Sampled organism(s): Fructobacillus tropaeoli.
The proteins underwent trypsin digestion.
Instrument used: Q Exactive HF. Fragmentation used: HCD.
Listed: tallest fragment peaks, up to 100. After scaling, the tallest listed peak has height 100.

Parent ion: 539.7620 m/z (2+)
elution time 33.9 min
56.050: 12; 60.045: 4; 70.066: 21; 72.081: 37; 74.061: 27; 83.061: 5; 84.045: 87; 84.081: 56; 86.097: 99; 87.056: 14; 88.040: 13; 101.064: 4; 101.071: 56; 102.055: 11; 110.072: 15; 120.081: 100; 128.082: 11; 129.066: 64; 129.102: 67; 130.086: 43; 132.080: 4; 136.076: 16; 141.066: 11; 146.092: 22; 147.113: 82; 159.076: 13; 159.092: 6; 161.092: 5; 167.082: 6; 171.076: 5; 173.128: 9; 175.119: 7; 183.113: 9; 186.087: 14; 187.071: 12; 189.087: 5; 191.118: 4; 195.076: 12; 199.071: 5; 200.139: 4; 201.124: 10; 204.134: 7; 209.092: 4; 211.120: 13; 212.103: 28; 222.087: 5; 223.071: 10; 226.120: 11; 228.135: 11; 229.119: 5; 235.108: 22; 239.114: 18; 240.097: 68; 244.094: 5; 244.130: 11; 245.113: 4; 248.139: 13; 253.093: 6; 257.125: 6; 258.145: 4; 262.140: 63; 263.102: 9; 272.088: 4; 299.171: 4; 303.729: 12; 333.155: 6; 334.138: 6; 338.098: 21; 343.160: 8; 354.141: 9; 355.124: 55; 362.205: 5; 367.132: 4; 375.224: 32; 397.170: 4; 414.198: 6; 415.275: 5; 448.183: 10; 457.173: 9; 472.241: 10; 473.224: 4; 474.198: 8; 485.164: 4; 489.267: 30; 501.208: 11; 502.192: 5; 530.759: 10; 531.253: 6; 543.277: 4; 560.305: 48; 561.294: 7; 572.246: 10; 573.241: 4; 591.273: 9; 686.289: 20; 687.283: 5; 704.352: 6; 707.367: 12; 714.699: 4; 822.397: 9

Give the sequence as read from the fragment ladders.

Neutral precursor mass: 1077.509 Da, from m/z 539.7620 at charge 2+.

The y series goes from the C-terminus, and its starting value is water plus a proton (19.018):
y1 147.113: +128.095 = K
y2 262.140: +115.027 = D
y3 375.224: +113.084 = L/I
y4 489.267: +114.043 = N
y5 560.305: +71.038 = A
y6 707.367: +147.062 = F
y7 822.397: +115.030 = D
Gap between the last y ion and the whole peptide (MH+): 256.12 = perhaps Q + Q

So far the sequence reads [gap 256.12]DFANLDK, with masses in place of the unread parts. I and L are not distinguished.

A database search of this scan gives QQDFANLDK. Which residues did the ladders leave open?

256.12: QQ, 256.117 by calculation
Total: 1077.509 Da calculated, 1077.509 Da from the precursor.

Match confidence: 99%
Fragment annotation:
| m/z | ion |
|---|---|
| 84.045 | immonium Q-NH3 |
| 84.081 | immonium K-NH3 |
| 86.097 | immonium L/I |
| 87.056 | immonium N |
| 88.040 | immonium D |
| 101.071 | a(1) |
| 120.081 | immonium F |
| 129.102 | y(1)-H2O |
| 130.086 | y(1)-NH3 |
| 147.113 | y(1) |
| 186.087 | internal AN |
| 200.139 | internal NL-CO |
| 201.124 | internal LD-CO |
| 228.135 | internal NL |
| 229.119 | internal LD |
| 235.108 | internal DF-CO |
| 239.114 | b(2)-H2O |
| 240.097 | b(2)-NH3 |
| 244.094 | internal QD |
| 244.130 | y(2)-H2O |
| 245.113 | y(2)-NH3 |
| 257.125 | b(2) |
| 262.140 | y(2) |
| 263.102 | internal DF |
| 299.171 | internal ANL |
| 333.155 | internal FAN |
| 334.138 | internal DFA |
| 343.160 | internal NLD |
| 354.141 | b(3)-H2O |
| 355.124 | b(3)-NH3 |
| 375.224 | y(3) |
| 414.198 | internal ANLD |
| 448.183 | internal DFAN |
| 472.241 | y(4)-NH3 |
| 489.267 | y(4) |
| 501.208 | b(4)-H2O |
| 502.192 | b(4)-NH3 |
| 530.759 | p-H2O++ |
| 531.253 | p-NH3++ |
| 543.277 | y(5)-NH3 |
| 560.305 | y(5) |
| 572.246 | b(5)-H2O |
| 686.289 | b(6)-H2O |
| 707.367 | y(6) |
| 822.397 | y(7) |